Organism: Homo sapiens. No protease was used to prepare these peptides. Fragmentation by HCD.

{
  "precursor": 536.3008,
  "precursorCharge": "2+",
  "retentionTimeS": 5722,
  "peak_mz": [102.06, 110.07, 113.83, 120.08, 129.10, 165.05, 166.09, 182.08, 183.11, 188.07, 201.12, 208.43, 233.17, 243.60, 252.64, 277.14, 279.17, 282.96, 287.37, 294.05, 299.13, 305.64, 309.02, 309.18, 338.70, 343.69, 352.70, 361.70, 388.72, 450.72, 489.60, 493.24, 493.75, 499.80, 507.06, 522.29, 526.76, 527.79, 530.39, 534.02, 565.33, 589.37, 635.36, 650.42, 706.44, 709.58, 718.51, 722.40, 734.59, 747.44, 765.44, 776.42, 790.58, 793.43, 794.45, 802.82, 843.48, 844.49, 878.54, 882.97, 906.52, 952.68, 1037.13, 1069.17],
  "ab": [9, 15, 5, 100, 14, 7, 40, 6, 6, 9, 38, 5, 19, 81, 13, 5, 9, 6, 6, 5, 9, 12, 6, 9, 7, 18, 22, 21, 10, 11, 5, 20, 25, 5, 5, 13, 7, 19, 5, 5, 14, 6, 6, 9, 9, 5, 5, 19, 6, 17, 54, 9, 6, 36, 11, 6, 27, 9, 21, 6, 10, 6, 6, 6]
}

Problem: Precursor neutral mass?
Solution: Multiplying (m/z − 1.00728) by 2 gives a neutral mass of 1070.587 Da.

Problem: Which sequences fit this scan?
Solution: {"EVHRLSALF": 0.99}

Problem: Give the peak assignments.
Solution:
y1 +F	166.09
y2 +L	279.17
y6	706.44
y7 +H	843.48
b4	522.29
b5 +L	635.36
b6 +S	722.40
b6^2	361.70
b7 +A	793.43
b8 +L	906.52
b4-18^2	252.64
b5-18^2	309.18
b6-18^2	352.70
b7-17	776.42
a1	102.06
a2	201.12
a7	765.44
p-17^2	527.79
imm H	110.07
imm F	120.08